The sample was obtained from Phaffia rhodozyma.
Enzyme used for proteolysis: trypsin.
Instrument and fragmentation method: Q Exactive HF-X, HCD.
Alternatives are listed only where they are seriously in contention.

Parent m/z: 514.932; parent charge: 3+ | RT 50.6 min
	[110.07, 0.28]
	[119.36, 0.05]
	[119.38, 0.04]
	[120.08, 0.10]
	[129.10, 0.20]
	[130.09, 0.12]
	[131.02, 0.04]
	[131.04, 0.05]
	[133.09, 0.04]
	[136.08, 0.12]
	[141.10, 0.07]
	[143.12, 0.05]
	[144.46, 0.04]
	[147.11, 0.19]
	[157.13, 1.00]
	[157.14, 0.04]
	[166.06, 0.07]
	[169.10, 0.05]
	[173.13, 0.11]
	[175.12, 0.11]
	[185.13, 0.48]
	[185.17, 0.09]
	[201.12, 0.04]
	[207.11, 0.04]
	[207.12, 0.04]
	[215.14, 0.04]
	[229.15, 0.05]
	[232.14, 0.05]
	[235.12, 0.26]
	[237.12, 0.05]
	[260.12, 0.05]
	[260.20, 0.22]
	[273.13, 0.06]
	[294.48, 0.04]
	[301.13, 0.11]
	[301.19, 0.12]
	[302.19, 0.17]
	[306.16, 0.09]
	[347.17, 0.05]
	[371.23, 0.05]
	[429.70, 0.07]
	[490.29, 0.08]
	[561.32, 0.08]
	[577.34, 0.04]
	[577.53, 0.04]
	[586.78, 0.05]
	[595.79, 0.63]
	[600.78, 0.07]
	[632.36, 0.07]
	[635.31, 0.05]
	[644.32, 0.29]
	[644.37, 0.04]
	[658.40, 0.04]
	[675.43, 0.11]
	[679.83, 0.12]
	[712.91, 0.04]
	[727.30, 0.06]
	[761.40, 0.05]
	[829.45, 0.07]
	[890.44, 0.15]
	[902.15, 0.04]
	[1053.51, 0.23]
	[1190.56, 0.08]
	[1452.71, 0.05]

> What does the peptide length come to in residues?
It has 14 residues.

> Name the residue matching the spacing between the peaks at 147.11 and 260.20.
Gap of 113.09 observed, consistent with residue mass 113.08 for leucine or isoleucine (L/I).

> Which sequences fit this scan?
ALAPHYEEAATELK
Confidence in the match: 99%

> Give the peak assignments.
imm H 110.07; y1-H2O 129.10; y1-NH3 130.09; imm Y 136.08; int(AP-CO) 141.10; y1 147.11; a2 157.13; int(AP) 169.10; b2 185.13; int(PH-CO) 207.12; int(PH) 235.12; y2 260.20; int(HY-CO) 273.13; int(HY) 301.13; int(APH) 306.16; y3-H2O 371.23; y5 561.32; y10-H2O 2+ 586.78; y10 2+ 595.79; y6 632.36; y11-H2O 2+ 635.31; y11 2+ 644.32; y12 2+ 679.83; int(PHYEEA) 727.30; y7 761.40; y8 890.44; y10 1190.56

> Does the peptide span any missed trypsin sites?
No site was missed.

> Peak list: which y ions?
y1, y2, y5, y6, y7, y8, y10, y11 and y12.

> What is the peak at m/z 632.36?
m/z: 632.36 | Ion: y6 | Description: the last 6 residues (AATELK), charge 1+

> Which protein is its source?
Protein disulfide-isomerase (A0A0F7SSP2), residues 57 to 70.